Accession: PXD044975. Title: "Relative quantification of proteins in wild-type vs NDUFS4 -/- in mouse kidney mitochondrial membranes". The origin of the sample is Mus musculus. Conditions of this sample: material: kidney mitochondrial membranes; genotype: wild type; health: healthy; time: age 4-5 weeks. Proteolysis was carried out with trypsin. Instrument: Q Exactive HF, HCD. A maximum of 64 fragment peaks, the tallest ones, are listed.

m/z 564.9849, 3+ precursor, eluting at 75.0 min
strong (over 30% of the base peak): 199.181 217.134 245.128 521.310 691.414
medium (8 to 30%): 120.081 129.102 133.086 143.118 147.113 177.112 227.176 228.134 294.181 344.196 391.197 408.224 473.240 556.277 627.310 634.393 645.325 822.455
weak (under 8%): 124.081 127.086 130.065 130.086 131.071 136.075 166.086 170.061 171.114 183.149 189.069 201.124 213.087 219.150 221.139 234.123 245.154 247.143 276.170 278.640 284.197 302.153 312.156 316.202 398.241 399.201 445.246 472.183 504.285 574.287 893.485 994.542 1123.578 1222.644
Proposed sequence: LIPFVETAMGLLNFK (confident)
Calculated monoisotopic mass: 1691.9321 Da; Explained intensity: 81%; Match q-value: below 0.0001; Organism: Mus musculus; Termini: one end was not made by the enzyme; Stretches of unproven order: P3-F4
Assigned peaks: imm F at 120.081 | y1-18 at 129.102 | y1-17 at 130.086 | int GL-28 at 143.118 | y1 at 147.113 | int GL at 171.114 | int MG at 189.069 | a2 at 199.181 | int PF-28 at 217.134 | int FV-28 at 219.150 | b2 at 227.176 | int LN at 228.134 | int PF at 245.128 | int FV at 247.143 | y2-18 at 276.170 | int GLL at 284.197 | y2 at 294.181 | int MGL at 302.153 | int PFV at 344.196 | y3-17 at 391.197 | int GLLN at 398.241 | y3 at 408.224 | int PFVE at 473.240 | y4-17 at 504.285 | y4 at 521.310 | int PFVET at 574.287 | y5 at 634.393 | int PFVETA at 645.325 | y6 at 691.414 | y7 at 822.455 | y8 at 893.485 | y9 at 994.542 | y10 at 1123.578 | y11 at 1222.644